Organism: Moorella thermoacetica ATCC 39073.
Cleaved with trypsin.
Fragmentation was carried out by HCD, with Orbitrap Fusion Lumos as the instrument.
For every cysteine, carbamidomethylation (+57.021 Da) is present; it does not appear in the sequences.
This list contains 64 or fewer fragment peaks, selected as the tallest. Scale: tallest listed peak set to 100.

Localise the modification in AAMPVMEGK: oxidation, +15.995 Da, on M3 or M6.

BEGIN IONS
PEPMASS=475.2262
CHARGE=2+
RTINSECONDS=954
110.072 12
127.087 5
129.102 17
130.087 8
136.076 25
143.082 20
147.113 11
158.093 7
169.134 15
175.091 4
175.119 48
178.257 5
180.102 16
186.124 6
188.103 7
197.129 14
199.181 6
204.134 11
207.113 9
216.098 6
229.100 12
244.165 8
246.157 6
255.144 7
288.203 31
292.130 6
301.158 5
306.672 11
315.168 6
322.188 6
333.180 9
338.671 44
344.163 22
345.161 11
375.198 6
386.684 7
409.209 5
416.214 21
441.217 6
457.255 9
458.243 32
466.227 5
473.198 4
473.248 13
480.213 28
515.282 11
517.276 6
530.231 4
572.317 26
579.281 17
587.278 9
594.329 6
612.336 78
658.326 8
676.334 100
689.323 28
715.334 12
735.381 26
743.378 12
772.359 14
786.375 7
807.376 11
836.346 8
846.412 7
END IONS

Take y6^2 at 338.671, y4 at 480.213 and y6 at 676.334: this evidence fits M6 and not M3. The site is M6, and the peptide is written AAMPVM[Oxidation]EGK.

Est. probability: 99%
Explained peaks:
y1-18	129.102
y1-17	130.087
b2	143.082
y1	147.113
y2-18	186.124
y2	204.134
y6-64^2	306.672
y3-18	315.168
y3	333.180
y6^2	338.671
PVM[Oxidation] internal	344.163
y4-64	416.214
precursor-18^2	466.227
y4	480.213
y5-64	515.282
PVM[Oxidation]EG internal	530.231
y5	579.281
y6-64	612.336
y6-18	658.326
y6	676.334
y7-64	743.378
y7	807.376